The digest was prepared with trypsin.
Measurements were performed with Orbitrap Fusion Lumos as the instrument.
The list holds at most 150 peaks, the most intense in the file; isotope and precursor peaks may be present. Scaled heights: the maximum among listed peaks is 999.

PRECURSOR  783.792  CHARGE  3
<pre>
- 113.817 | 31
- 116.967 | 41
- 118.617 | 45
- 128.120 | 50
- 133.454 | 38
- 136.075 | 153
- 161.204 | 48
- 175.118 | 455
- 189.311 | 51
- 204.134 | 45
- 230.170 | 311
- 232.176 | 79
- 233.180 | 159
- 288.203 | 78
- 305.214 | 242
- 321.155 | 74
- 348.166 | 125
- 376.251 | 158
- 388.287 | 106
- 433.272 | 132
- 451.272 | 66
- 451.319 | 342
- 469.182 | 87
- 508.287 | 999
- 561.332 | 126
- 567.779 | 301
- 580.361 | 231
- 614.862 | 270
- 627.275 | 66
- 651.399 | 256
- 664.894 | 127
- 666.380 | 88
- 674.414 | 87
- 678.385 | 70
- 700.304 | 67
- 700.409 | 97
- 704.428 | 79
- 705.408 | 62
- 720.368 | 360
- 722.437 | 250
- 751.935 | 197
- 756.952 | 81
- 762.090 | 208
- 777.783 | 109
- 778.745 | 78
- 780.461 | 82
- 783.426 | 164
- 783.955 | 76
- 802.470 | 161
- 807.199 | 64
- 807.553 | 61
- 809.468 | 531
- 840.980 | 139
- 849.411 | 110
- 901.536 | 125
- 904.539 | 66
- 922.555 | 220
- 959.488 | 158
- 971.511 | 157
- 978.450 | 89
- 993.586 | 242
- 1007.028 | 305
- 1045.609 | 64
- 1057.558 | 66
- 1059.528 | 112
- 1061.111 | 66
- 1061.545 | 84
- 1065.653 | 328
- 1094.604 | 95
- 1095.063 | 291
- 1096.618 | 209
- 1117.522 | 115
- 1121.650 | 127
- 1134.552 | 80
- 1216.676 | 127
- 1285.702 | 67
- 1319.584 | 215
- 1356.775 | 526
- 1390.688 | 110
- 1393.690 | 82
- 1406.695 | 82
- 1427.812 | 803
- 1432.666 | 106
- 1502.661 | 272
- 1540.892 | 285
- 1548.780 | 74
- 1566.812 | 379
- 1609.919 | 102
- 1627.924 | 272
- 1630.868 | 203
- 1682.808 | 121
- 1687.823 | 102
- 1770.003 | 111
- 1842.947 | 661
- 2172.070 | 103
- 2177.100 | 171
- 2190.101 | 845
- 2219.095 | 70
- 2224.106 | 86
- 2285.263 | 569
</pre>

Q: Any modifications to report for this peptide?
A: Yes. Modification list: a TMTpro tag on the N-terminus, a TMTpro tag on K2 and a TMTpro tag on K13.

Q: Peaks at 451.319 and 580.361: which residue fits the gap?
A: Observed difference: 129.042. Matching residue: glutamate (E). Residue mass: 129.043.

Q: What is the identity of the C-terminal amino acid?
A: Lysine, symbol K.

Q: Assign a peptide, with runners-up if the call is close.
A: {"[TMTpro]-AK[TMTpro]QEYQALSAAEK[TMTpro]": "99%"}

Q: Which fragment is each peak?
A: 136.08 [Y immonium] | 305.21 [tag ion] | 376.25 [b(1)] | 451.32 [y(1)] | 561.33 [y(8)++] | 580.36 [y(2)] | 614.86 [b(5)++] | 651.40 [y(3)] | 704.43 [y(4)-H2O] | 705.41 [y(4)-NH3] | 722.44 [y(4)] | 777.78 [parent-H2O+++] | 809.47 [y(5)] | 840.98 [b(10)-H2O++] | 904.54 [y(6)-H2O] | 922.56 [y(6)] | 993.59 [y(7)] | 1065.65 [b(4)] | 1121.65 [y(8)] | 1356.78 [b(6)] | 1427.81 [b(7)] | 1540.89 [b(8)] | 1609.92 [b(9)-H2O] | 1627.92 [b(9)] | 1770.00 [b(11)]